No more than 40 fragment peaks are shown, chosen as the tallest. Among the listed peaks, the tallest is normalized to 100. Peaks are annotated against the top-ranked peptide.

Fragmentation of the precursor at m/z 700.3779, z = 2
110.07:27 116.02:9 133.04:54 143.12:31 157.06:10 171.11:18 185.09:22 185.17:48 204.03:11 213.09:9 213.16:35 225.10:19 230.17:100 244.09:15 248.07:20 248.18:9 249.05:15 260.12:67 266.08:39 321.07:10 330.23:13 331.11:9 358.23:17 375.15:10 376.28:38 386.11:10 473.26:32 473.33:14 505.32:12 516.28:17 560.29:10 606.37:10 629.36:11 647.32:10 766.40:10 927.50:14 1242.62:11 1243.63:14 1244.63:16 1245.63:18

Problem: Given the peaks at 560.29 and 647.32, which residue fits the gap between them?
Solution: The gap equals 87.03 and corresponds to serine (S), which has a residue mass of 87.03.

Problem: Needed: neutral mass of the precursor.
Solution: 1398.741 Da, which is the difference m/z − 1.00728 multiplied by 2.

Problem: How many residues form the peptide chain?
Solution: It contains 8 residues.

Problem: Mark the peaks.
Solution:
- 230.17: intact tag
- 330.23: a1
- 358.23: b1
- 376.28: y1
- 473.26: b2
- 505.32: y2
- 560.29: b3
- 606.37: y3
- 647.32: b4
- 927.50: y6

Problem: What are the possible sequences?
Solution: (tmt)-QN(deam)SSFTEK(tmt)
Estimated probability: 99%